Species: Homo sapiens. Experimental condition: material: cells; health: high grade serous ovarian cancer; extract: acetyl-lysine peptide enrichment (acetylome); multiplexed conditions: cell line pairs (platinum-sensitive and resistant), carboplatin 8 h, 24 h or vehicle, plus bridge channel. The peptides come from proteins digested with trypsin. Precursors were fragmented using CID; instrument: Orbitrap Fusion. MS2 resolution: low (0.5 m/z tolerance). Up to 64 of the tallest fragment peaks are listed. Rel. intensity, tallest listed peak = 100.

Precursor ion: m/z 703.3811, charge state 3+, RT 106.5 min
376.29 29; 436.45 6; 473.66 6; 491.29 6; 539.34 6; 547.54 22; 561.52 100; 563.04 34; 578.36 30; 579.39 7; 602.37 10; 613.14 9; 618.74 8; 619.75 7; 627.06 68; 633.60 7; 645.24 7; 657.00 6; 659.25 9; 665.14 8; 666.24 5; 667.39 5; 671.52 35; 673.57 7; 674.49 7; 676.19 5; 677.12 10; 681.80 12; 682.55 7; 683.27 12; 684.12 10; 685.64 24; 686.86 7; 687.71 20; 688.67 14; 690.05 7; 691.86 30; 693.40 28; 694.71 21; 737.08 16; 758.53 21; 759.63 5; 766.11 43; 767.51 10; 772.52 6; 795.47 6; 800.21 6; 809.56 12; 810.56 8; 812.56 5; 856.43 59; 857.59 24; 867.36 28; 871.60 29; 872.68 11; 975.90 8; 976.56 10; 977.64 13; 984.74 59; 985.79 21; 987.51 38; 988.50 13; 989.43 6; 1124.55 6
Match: [TMT6plex]-QTWLLLHMYDSDK[TMT6plex], high
Mass error: +1.7 ppm; Cleavages seen: 9 of 12; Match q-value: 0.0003
Identified fragments:
mz,ion
376.29,y1 +K[TMT6plex]
491.29,y2 +D
578.36,y3 +S
693.40,y4 +D
856.43,y5 +Y
987.51,y6 +M
1124.55,y7 +H
563.04,y7(2+)
758.53,b4
871.60,b5 +L
984.74,b6 +L
561.52,b7(2+) +H
627.06,b8(2+) +M
766.11,b10(2+) +YD
809.56,b11(2+) +S
579.39,y3 M+1
759.63,b4 M+1
857.59,y5 M+1
872.68,b5 M+1
985.79,b6 M+1
988.50,y6 M+1